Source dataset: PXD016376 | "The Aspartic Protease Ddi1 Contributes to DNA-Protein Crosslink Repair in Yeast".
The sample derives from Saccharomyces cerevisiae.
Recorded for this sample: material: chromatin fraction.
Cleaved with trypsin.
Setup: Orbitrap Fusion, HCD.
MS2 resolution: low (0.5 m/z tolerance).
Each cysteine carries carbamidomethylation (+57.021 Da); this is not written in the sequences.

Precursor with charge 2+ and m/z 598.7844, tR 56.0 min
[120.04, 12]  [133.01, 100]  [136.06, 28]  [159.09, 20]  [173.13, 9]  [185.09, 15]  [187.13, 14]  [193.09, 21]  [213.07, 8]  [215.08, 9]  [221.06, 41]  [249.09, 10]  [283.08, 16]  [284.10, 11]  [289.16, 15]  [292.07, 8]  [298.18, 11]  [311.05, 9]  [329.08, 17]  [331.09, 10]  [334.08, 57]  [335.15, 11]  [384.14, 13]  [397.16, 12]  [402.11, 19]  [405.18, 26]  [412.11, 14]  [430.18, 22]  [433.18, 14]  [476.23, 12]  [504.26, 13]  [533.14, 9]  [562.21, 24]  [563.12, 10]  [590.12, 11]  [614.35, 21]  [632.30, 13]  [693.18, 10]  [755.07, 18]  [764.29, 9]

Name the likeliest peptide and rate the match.
GYLVAMTGDGVN [very high]

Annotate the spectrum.
y1 at 133.01, Imm-Y at 136.06, a2 at 193.09, y2-NH3 at 215.08, b2 at 221.06, y3 at 289.16, b3 at 334.08, a4 at 405.18, b4 at 433.18, a5 at 476.23, b5 at 504.26, y6 at 562.21, y6 M+1 at 563.12, y7 at 693.18, y8 at 764.29

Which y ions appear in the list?
y1, y3, y6, y7 and y8.